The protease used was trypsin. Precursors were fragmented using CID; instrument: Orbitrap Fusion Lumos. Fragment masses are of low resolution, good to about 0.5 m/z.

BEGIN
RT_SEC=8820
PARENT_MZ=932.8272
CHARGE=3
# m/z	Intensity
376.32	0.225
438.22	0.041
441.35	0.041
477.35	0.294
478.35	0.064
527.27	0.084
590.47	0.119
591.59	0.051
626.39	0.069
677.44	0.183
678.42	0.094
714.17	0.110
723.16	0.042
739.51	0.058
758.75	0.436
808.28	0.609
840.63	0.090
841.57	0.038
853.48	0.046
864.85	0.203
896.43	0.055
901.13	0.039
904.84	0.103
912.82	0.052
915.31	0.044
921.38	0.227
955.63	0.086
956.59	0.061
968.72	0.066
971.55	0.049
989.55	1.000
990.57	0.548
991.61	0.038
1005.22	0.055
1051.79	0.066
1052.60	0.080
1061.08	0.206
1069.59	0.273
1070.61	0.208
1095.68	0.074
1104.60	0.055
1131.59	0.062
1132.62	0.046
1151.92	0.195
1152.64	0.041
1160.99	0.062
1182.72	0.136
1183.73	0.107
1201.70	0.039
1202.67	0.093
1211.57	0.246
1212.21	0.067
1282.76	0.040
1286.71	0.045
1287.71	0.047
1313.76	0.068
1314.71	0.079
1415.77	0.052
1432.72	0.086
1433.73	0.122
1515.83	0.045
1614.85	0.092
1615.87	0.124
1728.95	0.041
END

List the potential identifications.
* [TMT6plex]-STQEQSVPAESAAVLNDYSLTK[TMT6plex]: 99%

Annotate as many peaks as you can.
b7 989.55; b14 2+ 808.28; b7 isotope 990.57; b13 2+ 758.75; y2 477.35; y7 1069.59; b21 2+ 1211.57; b16 2+ 921.38; y1 376.32; y7 isotope 1070.61; b15 2+ 864.85; y4 677.44; y8 1182.72; y3 590.47; b12-H2O 2+ 714.17; y8 isotope 1183.73; y15 2+ 904.84; y4 isotope 678.42; b14 1614.85; y5 840.63; y6 955.63; y6 isotope 956.59; y3 isotope 591.59; b7-H2O 971.55; b13 1515.83; b10 1286.71; y5 isotope 841.57

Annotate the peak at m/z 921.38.
The ion observed at m/z 921.38 is b16 2+. It represents the first 16 residues (STQEQSVPAESAAVLN), charge 2+.

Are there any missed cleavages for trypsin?
Missed sites: 0.

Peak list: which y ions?
y1, y2, y3, y4, y5, y6, y7, y8 and y15.

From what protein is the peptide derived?
Zinc finger protein Aiolos (IKZF3, Q9UKT9), residues 12 to 33.